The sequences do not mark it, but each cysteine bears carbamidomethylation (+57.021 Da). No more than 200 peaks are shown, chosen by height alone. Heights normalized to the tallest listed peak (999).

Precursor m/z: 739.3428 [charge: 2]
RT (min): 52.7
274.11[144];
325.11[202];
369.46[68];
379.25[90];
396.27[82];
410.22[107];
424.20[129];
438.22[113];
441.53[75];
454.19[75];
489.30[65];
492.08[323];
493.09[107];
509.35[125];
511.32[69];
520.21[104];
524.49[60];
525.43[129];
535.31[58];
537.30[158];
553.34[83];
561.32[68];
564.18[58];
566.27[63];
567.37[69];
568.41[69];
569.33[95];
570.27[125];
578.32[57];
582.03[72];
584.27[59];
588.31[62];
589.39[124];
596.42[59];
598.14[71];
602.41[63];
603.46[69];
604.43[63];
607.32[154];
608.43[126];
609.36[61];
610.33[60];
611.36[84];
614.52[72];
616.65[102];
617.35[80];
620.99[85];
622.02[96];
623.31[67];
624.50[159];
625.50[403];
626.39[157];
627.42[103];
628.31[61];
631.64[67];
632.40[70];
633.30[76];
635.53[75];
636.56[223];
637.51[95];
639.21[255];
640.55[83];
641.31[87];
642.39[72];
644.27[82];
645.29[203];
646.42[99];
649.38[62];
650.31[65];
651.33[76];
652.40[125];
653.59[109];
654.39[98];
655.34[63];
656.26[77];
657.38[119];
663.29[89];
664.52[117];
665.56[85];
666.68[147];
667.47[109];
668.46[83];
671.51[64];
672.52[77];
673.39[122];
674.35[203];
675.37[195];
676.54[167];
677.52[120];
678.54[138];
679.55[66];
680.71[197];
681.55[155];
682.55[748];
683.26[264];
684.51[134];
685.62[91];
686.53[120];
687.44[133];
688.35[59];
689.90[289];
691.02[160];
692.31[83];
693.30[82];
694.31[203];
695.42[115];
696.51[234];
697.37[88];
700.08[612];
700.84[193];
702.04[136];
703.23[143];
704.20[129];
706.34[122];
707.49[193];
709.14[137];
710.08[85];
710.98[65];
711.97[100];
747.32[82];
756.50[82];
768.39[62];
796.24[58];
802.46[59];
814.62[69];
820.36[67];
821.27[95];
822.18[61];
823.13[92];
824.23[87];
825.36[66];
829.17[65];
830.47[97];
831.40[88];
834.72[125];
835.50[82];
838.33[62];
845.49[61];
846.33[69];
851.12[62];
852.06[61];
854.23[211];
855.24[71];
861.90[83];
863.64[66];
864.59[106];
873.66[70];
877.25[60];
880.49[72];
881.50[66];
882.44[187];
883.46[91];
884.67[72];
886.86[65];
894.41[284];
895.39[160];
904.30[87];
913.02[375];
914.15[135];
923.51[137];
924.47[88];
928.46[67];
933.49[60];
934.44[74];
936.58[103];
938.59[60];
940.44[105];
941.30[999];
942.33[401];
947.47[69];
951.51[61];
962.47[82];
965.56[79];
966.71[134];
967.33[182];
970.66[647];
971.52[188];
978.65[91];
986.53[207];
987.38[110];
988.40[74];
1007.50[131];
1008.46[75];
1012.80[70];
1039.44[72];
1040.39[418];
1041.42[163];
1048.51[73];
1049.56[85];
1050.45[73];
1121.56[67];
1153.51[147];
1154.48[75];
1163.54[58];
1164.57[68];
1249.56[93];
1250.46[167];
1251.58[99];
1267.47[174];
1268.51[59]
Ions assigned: y(4) 492.08, y(6) +SN[+0.9840] 694.31, y(7) +C 854.23, y(8) +S 941.30, y(9) +V 1040.39, y(10) +L 1153.51, y(11) +N 1267.47, y(12) 2+ +P 682.55, b(3) +LPN 325.11, b(4) +L 438.22, b(5) +V 537.30, y(11)-NH3 1250.46, b(5)-NH3 520.21, a(4) 410.22, a(5) 509.35, b(6)-NH3 or y(5) 607.32, y(4) 13C 493.09, y(6) 13C 695.42, y(7) 13C 855.24, y(8) 13C 942.33, y(9) 13C 1041.42, y(10) 13C 1154.48, y(11)-NH3 13C 1251.58, y(11) 13C 1268.51
Leading candidate: LPNLVSCSN[+0.9840]CANK (confidence 70%); alternatively LPNLVSCSNCAN[+0.9840]K (confidence 25%)
Protein's organism: Mesomycoplasma hyopneumoniae
Precursor neutral mass: 1476.671 Da

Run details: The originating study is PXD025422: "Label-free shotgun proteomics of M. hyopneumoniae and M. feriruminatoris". The study's record names Mesomycoplasma hyopneumoniae 232 and Mycoplasma feriruminatoris. Experimental condition: strain: 232; material: cells; medium: Hayflick medium without glucose with 0.5% sodium pyruvate; time: 48 h growth. Protease: trypsin. MS2 spectra: CID, acquired on LTQ Orbitrap Velos. Expect fragment mass errors of up to 0.5 m/z.